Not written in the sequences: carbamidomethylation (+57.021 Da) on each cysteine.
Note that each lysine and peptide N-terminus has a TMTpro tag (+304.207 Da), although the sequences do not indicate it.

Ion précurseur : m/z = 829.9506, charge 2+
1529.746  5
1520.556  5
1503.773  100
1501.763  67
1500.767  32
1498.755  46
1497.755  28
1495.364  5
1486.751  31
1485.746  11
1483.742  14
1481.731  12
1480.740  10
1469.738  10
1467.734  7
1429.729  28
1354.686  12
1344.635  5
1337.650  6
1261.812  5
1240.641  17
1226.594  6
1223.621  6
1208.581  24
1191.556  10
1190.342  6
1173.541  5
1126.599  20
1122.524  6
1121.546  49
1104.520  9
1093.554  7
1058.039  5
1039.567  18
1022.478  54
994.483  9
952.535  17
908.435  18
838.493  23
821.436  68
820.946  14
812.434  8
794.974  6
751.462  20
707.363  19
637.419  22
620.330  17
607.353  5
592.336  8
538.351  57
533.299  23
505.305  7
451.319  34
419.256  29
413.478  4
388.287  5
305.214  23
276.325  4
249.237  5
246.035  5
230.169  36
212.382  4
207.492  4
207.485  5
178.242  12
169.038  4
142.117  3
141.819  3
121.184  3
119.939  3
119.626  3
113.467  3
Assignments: y1 +K 451.319, y2 +S 538.351, y3 +V 637.419, y4 +N 751.462, y5 +S 838.493, y6 +N 952.535, y7 +S 1039.567, y8 +S 1126.599, y9 +N 1240.641, b1 +N 419.256, b2 +N 533.299, b3 +S 620.330, b4 +S 707.363, b6 +NS 908.435, b7 +N 1022.478, b8 +V 1121.546, b9 +S 1208.581, y9-17 1223.621, b8-17 1104.520, b9-17 1191.556, a2 505.305, a3 592.336, a7 994.483, a8 1093.554, parent-18^2 820.946, parent-17^2 821.436, tag ion 305.214
Match: NNSSNSNVSK
Confidence: near certain
Could also be: n/a
Modified residues: only the fixed ones | Elemental formula: C55[13C]14H117N17[15N]4O25 | Monoisotopic mass: 1657.8881 Da | Precursor error: -0.8 ppm | Intensity explained: 51% | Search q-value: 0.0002 | Protein match: Bromodomain-containing protein 4 (BRD4, O60885) | Taxon: Homo sapiens | Observed mass: 1657.887 Da | Order not fixed by the main ion series: none

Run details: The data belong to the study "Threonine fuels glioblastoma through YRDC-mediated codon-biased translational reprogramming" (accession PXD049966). The sample originates from Homo sapiens. Recorded for this sample: strain: GSC456; material: glioblastoma stem cells; health: glioblastoma; fraction: 04. Cleavage enzyme: trypsin. Precursors were fragmented using HCD; instrument: Orbitrap Fusion Lumos.